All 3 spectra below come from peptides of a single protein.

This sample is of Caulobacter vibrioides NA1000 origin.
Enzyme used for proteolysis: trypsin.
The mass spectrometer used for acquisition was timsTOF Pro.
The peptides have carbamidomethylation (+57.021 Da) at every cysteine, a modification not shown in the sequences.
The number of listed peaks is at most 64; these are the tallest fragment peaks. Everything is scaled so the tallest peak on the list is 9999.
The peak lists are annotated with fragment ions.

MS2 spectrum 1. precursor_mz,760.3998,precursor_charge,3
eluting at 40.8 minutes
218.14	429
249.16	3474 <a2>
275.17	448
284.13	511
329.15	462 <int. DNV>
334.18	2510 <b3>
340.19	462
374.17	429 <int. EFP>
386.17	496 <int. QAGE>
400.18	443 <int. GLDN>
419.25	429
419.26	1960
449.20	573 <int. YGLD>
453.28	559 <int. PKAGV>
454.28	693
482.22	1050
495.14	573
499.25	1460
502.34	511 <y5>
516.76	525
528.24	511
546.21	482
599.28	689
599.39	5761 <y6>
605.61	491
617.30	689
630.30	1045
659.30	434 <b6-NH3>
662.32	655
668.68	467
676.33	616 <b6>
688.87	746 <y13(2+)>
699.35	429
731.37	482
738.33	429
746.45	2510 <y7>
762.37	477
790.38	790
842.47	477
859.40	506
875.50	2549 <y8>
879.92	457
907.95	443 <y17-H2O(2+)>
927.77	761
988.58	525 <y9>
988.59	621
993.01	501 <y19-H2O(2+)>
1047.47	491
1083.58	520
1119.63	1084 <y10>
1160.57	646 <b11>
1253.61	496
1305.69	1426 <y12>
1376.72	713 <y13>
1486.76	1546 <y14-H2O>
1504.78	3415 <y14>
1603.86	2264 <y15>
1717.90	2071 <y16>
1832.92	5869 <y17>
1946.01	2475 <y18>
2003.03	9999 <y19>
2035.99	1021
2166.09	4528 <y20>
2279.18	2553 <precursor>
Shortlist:
* IYGLDNVQAGEMLEFPKAGVK, very strong, 99%

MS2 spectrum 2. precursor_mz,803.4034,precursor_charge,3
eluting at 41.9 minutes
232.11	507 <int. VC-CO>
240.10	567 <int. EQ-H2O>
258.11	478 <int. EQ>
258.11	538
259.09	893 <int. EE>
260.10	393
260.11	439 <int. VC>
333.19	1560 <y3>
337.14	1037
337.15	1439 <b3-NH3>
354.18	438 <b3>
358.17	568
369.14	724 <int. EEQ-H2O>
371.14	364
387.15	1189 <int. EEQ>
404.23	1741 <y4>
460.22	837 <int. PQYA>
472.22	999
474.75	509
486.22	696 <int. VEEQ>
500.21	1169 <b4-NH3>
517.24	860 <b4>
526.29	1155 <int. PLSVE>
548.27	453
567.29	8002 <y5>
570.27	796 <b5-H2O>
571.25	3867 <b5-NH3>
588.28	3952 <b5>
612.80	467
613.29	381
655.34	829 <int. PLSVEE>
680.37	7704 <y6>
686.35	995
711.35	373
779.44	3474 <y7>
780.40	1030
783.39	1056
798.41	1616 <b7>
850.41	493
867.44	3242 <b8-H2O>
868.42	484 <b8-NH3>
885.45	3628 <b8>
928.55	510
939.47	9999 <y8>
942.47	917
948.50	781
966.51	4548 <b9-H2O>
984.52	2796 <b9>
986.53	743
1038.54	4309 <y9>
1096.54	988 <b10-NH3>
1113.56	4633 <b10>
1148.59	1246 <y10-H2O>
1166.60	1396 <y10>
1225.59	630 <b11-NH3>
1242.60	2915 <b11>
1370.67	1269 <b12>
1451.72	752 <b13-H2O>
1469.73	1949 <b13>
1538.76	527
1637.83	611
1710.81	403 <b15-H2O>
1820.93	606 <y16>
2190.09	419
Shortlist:
* QPQYAPLSVEEQVCVIYAGTR, very strong, 99%

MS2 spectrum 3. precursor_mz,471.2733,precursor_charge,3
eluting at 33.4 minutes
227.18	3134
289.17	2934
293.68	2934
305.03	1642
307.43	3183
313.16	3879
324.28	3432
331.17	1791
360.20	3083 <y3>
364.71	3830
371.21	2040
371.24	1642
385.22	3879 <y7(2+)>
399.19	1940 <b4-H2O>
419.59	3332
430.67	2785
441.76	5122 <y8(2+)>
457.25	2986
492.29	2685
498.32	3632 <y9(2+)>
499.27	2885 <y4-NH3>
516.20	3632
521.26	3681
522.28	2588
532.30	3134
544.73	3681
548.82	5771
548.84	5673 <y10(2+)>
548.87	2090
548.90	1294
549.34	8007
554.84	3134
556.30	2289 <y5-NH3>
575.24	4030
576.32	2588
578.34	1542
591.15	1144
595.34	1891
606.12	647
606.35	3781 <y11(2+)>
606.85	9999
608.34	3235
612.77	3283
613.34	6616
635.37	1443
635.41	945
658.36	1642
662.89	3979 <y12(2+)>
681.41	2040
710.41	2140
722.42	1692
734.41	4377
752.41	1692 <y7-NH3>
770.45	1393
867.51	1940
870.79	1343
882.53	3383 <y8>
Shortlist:
* SIDTLIPVGRGQR, very strong, 99%

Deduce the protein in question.
ATP synthase subunit alpha (atpA, B8H5I2).

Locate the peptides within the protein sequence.
IYGLDNVQAGEMLEFPKAGVK (41-61), SIDTLIPVGRGQR (153-165), QPQYAPLSVEEQVCVIYAGTR (431-451).

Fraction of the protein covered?
They account for 55 of the protein's 510 residues (11%).